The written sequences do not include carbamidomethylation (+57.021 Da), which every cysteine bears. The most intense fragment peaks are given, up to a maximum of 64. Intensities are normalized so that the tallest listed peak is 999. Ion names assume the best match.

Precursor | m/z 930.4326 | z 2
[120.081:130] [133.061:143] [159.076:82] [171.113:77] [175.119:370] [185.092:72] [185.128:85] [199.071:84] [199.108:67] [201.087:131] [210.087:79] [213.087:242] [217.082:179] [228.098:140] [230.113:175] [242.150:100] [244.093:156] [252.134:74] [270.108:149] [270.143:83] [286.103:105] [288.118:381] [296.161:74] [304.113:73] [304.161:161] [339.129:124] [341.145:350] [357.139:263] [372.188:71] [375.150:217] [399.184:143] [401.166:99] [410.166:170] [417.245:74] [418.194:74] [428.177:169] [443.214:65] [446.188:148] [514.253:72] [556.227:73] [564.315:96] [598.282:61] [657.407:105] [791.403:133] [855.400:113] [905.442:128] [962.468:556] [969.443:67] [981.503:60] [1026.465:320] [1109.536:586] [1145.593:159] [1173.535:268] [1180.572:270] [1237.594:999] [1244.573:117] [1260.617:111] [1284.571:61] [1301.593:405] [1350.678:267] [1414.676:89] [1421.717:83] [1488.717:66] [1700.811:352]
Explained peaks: 1237.594: y12-CH4SO+, 1109.536: y10-CH4SO+, 962.468: y9-CH4SO+, 1301.593: y12+, 288.118: internal-SEA, 175.119: y1+, 1026.465: y9+, 1180.572: y11-CH4SO+, 1173.535: y10+, 1350.678: y13-CH4SO+, 357.139: b4-H2O+, 375.150: b4+, 428.177: b5-H2O+, 304.161: y2+, 270.108: internal-SEA-H2O, 446.188: b5+, 228.098: b3-H2O+, 791.403: y7-CH4SO+, 120.081: imm F, 905.442: y8-CH4SO+, 1244.573: y11+, 855.400: y7+, 286.103: internal-SSE-H2O, 242.150: internal-ALG, 564.315: y4+, 1414.676: y13+, 1421.717: y14-CH4SO+, 159.076: b2+, 418.194: a5+, 417.245: y3+, 304.113: internal-SSE, 969.443: y8+, 598.282: b7-H2O+, 1284.571: y12-NH3+
First choice: ASSEALGAFGNGSM[+15.9949]FIER (99%)
Molecular formula: C79H122N22O28S; Matched intensity: 66%; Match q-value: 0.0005; Order not fixed by the main ion series: A1-S2, S3-E4, G12-M14

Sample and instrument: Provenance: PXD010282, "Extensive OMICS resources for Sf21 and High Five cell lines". The study's record names Spodoptera frugiperda and Trichoplusia ni. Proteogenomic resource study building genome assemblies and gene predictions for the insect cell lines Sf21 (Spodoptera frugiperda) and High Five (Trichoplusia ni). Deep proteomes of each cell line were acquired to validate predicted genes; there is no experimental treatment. Enzyme: trypsin. Fragment peaks have been charge-reduced to 1+ wherever their charge could be determined.